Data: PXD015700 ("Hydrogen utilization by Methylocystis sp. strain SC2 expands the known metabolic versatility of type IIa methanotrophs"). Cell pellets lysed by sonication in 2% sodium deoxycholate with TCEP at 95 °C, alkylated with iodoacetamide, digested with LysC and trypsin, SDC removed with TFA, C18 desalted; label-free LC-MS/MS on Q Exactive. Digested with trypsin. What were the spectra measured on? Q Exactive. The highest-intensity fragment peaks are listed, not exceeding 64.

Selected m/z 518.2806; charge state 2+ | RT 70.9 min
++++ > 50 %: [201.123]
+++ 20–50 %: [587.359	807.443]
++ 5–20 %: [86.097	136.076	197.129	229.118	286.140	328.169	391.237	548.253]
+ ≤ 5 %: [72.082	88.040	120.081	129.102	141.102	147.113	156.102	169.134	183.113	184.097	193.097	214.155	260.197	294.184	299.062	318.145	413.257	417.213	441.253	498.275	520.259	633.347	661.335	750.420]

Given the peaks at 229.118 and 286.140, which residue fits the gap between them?
A residue mass of 57.021, that of glycine (G), matches the observed gap of 57.022.

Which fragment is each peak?
72.082  imm(V)
86.097  imm(L/I)
88.040  a1
129.102  y1-H2O
136.076  imm(Y)
147.113  y1
169.134  internal-PV-CO
197.129  internal-PV
201.123  a2
229.118  b2
260.197  y2
286.140  b3
294.184  y5++
318.145  internal-GYP
328.169  internal-PVM
391.237  y3
417.213  internal-GYPV
441.253  internal-PVML
587.359  y5
750.420  y6
807.443  y7

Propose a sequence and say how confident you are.
1. DIGYPVMLK, very high